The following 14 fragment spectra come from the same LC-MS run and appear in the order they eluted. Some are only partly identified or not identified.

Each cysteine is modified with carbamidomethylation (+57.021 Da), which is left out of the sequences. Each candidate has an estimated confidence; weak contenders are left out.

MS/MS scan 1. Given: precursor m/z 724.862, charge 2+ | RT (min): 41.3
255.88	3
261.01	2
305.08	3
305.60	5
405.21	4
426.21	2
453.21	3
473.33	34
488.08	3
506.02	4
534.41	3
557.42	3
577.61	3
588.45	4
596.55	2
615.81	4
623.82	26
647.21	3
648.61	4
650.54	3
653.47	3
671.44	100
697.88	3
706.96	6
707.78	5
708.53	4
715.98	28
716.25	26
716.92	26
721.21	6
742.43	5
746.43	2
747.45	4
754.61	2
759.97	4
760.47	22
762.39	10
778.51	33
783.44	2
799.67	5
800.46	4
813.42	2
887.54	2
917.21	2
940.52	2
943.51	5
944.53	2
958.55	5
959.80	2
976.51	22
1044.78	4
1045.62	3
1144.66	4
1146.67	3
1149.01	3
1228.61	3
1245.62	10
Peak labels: {"473.33": "y5", "671.44": "y7", "943.51": "y10", "588.45": "y12^2", "623.82": "y13^2", "405.21": "b4", "778.51": "b8", "976.51": "b10", "1144.66": "b12", "1245.62": "b13", "557.42": "y6-17", "653.47": "y7-18", "760.47": "b8-18", "958.55": "b10-18", "715.98": "p-18^2", "944.53": "y10 13C"}
Rank 1: TTAMTGSQPTPATGK 0.99

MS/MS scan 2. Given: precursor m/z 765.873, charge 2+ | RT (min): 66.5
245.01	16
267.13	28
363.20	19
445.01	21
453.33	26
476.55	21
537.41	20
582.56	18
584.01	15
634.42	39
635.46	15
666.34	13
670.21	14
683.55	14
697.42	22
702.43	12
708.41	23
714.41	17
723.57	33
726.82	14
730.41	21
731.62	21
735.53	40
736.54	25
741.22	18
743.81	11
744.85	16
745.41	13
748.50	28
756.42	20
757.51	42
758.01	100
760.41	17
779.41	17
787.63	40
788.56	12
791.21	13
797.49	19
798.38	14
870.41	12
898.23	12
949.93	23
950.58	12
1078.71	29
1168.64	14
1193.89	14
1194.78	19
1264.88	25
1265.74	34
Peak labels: {"363.20": "y3", "476.55": "y4", "634.42": "y6", "735.53": "y7", "1078.71": "y10", "1193.89": "y11", "1264.88": "y12", "697.42": "y13^2", "267.13": "b2", "453.33": "b4", "582.56": "b5", "683.55": "b6", "1168.64": "b11", "635.46": "y6 13C", "736.54": "y7 13C"}
Rank 1: HEADETITGTITSR 0.99

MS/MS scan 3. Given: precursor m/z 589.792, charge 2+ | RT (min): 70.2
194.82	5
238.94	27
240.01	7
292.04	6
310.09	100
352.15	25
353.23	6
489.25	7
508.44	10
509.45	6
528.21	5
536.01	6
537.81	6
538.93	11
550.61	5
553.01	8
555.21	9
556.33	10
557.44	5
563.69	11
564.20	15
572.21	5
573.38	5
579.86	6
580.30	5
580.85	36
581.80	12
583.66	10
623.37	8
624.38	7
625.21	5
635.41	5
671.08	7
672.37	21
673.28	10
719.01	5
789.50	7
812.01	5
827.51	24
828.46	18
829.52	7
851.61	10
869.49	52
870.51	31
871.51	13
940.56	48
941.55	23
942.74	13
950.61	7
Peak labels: {"310.09": "y2", "556.33": "y4", "827.51": "y7", "940.56": "y8", "238.94": "b2", "352.15": "b3", "508.44": "b5", "623.37": "b6", "869.49": "b8", "851.61": "b8-18", "580.85": "p-18^2", "353.23": "b3 13C", "870.51": "b8 13C", "941.55": "y8 13C"}
Rank 1: THIGVDMDYK 0.90

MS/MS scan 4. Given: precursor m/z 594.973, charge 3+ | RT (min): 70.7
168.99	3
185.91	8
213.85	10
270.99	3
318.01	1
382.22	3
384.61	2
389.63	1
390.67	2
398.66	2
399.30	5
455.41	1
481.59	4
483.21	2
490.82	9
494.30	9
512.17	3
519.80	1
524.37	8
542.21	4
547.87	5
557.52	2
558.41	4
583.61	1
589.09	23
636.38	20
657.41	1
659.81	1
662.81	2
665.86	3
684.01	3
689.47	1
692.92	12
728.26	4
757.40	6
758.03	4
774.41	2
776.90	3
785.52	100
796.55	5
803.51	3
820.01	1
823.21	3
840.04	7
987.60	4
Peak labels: {"803.51": "y8", "987.60": "y10", "558.41": "y11^2", "636.38": "y12^2", "692.92": "y13^2", "785.52": "y16^2", "213.85": "b2", "270.99": "b3", "399.30": "b5", "512.17": "b6", "796.55": "b8", "398.66": "b8^2", "490.82": "b10^2", "547.87": "b12^2", "684.01": "y13-18^2", "382.22": "b5-17", "494.30": "y10^2 or b6-18", "589.09": "p-18^3"}
Rank 1: NVGGALRQPSGGPTMNVK 0.99

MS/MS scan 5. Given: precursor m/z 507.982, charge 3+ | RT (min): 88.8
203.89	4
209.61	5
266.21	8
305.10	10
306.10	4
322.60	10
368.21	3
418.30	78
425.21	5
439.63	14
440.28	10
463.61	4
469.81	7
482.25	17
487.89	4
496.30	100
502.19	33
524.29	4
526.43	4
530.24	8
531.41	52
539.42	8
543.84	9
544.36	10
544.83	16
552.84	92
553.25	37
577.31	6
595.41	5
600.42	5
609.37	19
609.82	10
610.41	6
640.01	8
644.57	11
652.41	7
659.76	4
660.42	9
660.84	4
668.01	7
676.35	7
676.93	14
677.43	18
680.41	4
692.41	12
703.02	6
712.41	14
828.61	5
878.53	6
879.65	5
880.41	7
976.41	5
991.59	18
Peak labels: {"418.30": "y4", "531.41": "y5", "266.21": "y5^2", "644.57": "y6", "524.29": "b5", "878.53": "b8", "439.63": "b8^2", "991.59": "b9", "496.30": "b9^2", "552.84": "b10^2", "539.42": "y10-18^2", "543.84": "b10-18^2", "609.37": "a6", "502.19": "p-18^3"}
Rank 1: DPVDPLKLLIVTAK 0.80

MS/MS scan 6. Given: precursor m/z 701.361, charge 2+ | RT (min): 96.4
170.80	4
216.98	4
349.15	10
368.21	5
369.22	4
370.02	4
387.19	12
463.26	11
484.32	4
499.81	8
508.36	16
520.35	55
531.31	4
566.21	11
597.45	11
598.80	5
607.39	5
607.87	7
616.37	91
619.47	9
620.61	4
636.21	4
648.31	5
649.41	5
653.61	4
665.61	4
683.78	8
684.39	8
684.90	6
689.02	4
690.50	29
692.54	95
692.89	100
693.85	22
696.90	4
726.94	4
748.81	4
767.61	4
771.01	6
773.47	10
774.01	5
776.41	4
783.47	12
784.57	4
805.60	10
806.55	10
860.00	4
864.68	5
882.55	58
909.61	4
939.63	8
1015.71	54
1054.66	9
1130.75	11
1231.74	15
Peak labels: {"349.15": "y3", "463.26": "y4", "520.35": "y5", "619.47": "y6", "690.50": "y7", "805.60": "y8", "1015.71": "y10", "508.36": "y10^2", "1130.75": "y11", "566.21": "y11^2", "1231.74": "y12", "616.37": "y12^2", "387.19": "b4", "484.32": "b5", "597.45": "b6", "783.47": "b8", "882.55": "b9", "939.63": "b10", "607.39": "y12-18^2", "864.68": "b9-18", "684.39": "a7", "692.54": "p-18^2", "620.61": "y6 13C", "784.57": "b8 13C"}
Rank 1: AVTDPLDAVGNTTK 0.99

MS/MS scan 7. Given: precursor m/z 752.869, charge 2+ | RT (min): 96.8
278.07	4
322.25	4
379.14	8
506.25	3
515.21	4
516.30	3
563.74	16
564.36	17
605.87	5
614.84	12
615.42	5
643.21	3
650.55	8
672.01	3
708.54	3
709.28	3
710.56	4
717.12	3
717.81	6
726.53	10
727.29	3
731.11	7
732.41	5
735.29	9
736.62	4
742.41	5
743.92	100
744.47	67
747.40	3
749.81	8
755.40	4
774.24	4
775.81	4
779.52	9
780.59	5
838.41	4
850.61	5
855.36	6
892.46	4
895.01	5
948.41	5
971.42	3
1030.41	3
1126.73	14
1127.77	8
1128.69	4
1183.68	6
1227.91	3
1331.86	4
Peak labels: {"322.25": "y2", "650.55": "y6", "779.52": "y7", "892.46": "y8", "1126.73": "y10", "1227.91": "y11", "278.07": "b2", "379.14": "b3", "726.53": "b6", "855.36": "b7", "1183.68": "b11", "708.54": "b6-18", "838.41": "b7-17", "563.74": "y10^2 or y5", "743.92": "p-18^2", "780.59": "y7 13C", "1127.77": "y10 13C"}
Rank 1: YNTPHIESGAIFR 0.99

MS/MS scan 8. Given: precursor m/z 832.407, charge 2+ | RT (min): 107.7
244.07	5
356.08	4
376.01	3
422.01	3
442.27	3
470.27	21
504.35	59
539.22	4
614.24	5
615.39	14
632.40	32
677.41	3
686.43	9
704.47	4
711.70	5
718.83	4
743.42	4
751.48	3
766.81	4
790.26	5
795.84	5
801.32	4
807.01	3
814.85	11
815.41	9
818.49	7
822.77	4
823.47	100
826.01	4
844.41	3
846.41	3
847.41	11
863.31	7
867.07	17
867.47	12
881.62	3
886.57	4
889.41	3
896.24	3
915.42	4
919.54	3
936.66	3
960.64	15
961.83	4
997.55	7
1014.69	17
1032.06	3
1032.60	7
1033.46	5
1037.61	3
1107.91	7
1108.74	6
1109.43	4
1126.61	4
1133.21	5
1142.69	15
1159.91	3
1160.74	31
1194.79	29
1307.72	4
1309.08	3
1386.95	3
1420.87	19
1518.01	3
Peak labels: {"244.07": "y2", "504.35": "y4", "632.40": "y5", "960.64": "y8", "1194.79": "y10", "1307.72": "y11", "711.70": "y12^2", "470.27": "b4", "704.47": "b6", "818.49": "b7", "919.54": "b8", "1032.60": "b9", "1160.74": "b10", "1420.87": "b12", "1518.01": "b13", "615.39": "y5-17", "539.22": "b5-18", "686.43": "b6-18", "801.32": "b7-17", "1014.69": "b9-18", "1142.69": "b10-18", "442.27": "a4", "823.47": "p-18^2", "961.83": "y8 13C", "1033.46": "b9 13C"}
Rank 1: NQNISFNTIQPYPK 0.99

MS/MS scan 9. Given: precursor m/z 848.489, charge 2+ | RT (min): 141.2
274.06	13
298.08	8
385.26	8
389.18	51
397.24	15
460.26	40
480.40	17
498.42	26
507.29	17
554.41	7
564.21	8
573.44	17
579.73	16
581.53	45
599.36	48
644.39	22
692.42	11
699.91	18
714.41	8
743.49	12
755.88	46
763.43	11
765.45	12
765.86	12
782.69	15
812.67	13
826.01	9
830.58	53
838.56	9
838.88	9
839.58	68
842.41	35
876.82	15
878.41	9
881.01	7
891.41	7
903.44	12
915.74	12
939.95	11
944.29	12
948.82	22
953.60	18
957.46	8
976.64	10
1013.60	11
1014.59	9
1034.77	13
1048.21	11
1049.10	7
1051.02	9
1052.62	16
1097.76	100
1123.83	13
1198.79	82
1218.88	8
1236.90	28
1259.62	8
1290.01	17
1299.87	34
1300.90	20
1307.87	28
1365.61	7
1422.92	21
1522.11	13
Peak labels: {"274.06": "y2", "389.18": "y3", "460.26": "y4", "573.44": "y5", "644.39": "y6", "743.49": "y7", "1097.76": "y10", "1198.79": "y11", "1299.87": "y12", "699.91": "y13^2", "298.08": "b3", "397.24": "b4", "498.42": "b5", "599.36": "b6", "953.60": "b9", "1052.62": "b10", "1123.83": "b11", "1236.90": "b12", "1307.87": "b13", "1422.92": "b14", "1522.11": "b15", "480.40": "b5-18", "581.53": "b6-18", "1034.77": "b10-18", "1218.88": "b12-18", "839.58": "p-18^2", "1300.90": "y12 13C"}
Rank 1: AIIVTTPQEVALADVR 0.99

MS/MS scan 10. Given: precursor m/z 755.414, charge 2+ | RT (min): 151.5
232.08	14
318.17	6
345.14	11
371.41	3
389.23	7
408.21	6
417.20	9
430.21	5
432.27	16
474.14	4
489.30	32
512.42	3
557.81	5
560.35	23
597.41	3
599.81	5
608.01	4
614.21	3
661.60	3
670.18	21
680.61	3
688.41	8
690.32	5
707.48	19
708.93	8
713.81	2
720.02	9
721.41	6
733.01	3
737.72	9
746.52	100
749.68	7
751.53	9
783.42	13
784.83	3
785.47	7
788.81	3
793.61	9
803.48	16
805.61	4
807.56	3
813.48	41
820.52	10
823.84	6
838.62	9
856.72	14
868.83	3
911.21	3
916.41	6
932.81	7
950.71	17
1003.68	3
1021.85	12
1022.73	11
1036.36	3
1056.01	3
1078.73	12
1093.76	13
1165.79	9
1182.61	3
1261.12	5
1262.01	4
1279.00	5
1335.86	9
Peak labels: {"232.08": "y2", "345.14": "y3", "432.27": "y4", "489.30": "y5", "560.35": "y6", "707.48": "y7", "820.52": "y8", "1093.76": "y11", "720.02": "y14^2", "318.17": "b3", "417.20": "b4", "474.14": "b5", "803.48": "b8", "950.71": "b9", "1078.73": "b11", "1165.79": "b12", "1335.86": "b14", "785.47": "b8-18", "1003.68": "b10-18", "389.23": "a4", "746.52": "p-18^2"}
Rank 1: AVFVGDTLFAGSIGR 0.99

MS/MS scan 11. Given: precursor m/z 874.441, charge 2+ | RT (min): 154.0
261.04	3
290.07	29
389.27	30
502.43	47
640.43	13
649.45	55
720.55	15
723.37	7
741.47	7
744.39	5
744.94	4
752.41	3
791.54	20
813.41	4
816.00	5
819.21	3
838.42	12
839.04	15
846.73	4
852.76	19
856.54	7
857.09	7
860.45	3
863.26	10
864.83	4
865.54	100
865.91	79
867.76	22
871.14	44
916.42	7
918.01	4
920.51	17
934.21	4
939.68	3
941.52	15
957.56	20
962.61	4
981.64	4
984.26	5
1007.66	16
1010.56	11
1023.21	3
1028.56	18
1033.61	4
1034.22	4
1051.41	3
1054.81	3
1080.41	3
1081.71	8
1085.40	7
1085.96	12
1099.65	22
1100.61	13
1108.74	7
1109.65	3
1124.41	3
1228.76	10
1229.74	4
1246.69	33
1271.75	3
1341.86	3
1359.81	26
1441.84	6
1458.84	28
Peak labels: {"290.07": "y2", "389.27": "y3", "502.43": "y4", "649.45": "y5", "720.55": "y6", "791.54": "y7", "920.51": "y8", "1007.66": "y9", "1108.74": "y10", "1271.75": "y11", "744.39": "y13^2", "640.43": "b5", "741.47": "b6", "957.56": "b8", "1028.56": "b9", "1099.65": "b10", "1246.69": "b11", "1359.81": "b12", "1458.84": "b13", "723.37": "b6-18", "1010.56": "b9-18", "1081.71": "b10-18", "1228.76": "b11-18", "1441.84": "b13-17", "865.54": "p-18^2", "1100.61": "b10 13C", "1109.65": "y10 13C", "1229.74": "b11-18 13C"}
Rank 1: IFESYTSEAAFLVDR 0.99

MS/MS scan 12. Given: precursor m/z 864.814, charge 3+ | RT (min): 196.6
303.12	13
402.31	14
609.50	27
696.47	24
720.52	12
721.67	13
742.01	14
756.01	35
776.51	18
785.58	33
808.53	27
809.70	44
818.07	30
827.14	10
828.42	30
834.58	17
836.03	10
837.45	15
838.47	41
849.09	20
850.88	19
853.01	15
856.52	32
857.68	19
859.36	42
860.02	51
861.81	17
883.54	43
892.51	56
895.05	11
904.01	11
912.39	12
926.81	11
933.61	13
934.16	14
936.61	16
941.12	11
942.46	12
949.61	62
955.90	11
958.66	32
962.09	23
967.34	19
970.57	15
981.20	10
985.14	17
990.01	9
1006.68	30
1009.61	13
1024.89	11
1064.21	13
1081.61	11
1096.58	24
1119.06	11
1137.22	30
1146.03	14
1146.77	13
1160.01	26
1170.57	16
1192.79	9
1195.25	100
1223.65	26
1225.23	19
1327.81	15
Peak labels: {"402.31": "y4", "696.47": "y6", "809.70": "y7", "818.07": "y15^2", "958.66": "b9", "1170.57": "b11", "785.58": "b15^2", "836.03": "b16^2", "892.51": "b17^2", "1146.03": "b21^2", "1195.25": "b22^2", "1223.65": "b23^2", "609.50": "b6-18", "776.51": "b15-18^2"}
Rank 1: IPLTMADTDPDKGTITIIYMVVGK 0.85

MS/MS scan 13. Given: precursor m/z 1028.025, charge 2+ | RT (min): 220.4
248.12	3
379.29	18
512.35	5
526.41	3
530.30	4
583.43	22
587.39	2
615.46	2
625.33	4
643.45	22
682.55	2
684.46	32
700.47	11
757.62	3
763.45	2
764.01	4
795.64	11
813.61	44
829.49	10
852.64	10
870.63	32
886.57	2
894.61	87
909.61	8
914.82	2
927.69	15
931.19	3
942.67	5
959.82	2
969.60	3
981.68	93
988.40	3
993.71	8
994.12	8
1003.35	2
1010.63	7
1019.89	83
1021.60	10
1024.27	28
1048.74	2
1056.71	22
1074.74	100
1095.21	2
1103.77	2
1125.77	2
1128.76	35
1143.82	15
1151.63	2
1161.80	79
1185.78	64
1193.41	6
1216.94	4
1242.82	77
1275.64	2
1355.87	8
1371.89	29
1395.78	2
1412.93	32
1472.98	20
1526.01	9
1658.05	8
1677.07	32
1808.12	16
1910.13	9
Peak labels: {"379.29": "y3", "526.41": "y4", "583.43": "y5", "684.46": "y6", "894.61": "y8", "981.68": "y9", "1128.76": "y10", "1185.78": "y11", "1242.82": "y12", "1355.87": "y13", "1412.93": "y14", "1526.01": "y15", "763.45": "y15^2", "530.30": "b5", "643.45": "b6", "700.47": "b7", "813.61": "b8", "870.63": "b9", "927.69": "b10", "1074.74": "b11", "1161.80": "b12", "1371.89": "b14", "1472.98": "b15", "1677.07": "b17", "1808.12": "b18", "1395.78": "y14-17", "512.35": "b5-18", "682.55": "b7-18", "795.64": "b8-18", "852.64": "b9-18", "909.61": "b10-18", "1056.71": "b11-18", "1143.82": "b12-18", "615.46": "a6"}
Rank 1: GDLIMIGIGGFSPLTGFMTK 0.65; else GDLIMIGIGGFSPITGFMTK 0.30

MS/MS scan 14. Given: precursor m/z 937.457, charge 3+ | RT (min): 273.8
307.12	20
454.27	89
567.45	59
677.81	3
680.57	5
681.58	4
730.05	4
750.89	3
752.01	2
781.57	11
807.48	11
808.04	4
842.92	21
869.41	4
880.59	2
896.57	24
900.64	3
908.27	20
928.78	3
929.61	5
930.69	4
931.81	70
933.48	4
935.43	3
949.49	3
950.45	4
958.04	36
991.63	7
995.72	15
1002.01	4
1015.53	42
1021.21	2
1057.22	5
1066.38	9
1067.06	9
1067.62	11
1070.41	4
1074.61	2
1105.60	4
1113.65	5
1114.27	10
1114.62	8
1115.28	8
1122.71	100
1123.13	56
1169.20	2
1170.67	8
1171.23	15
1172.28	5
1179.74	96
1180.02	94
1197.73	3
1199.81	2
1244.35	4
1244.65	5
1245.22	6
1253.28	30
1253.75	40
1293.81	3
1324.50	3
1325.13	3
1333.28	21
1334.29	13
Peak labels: {"307.12": "y2", "454.27": "y3", "567.45": "y4", "680.57": "y5", "781.57": "y6", "896.57": "y7", "995.72": "y8", "1197.73": "y10", "730.05": "y12^2", "807.48": "b13^2", "842.92": "b14^2", "908.27": "b15^2", "958.04": "b16^2", "1015.53": "b17^2", "1066.38": "b18^2", "1122.71": "b19^2", "1067.06": "y18-18^2", "1057.22": "b18-18^2", "1113.65": "b19-18^2", "931.81": "p-18^3"}
Rank 1: RPNEYGLYMDLFNAMVDTILFCK 0.90

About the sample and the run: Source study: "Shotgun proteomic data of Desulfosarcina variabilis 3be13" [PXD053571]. The analysed material came from Desulfosarcina variabilis str. Montpellier. Desulfosarcina variabilis 3be13, a sulfate-reducing bacterium, was grown on different organic substrates and analysed by shotgun proteomics. The design compares protein abundance across substrate adaptation conditions with biological replicates. Experimental condition: strain: 3be13; material: cell pellet. Proteins were subjected to digestion with trypsin. MS used: Bruker Daltonics amaZon series. Low-resolution MS/MS; allow 0.5 m/z on fragment masses.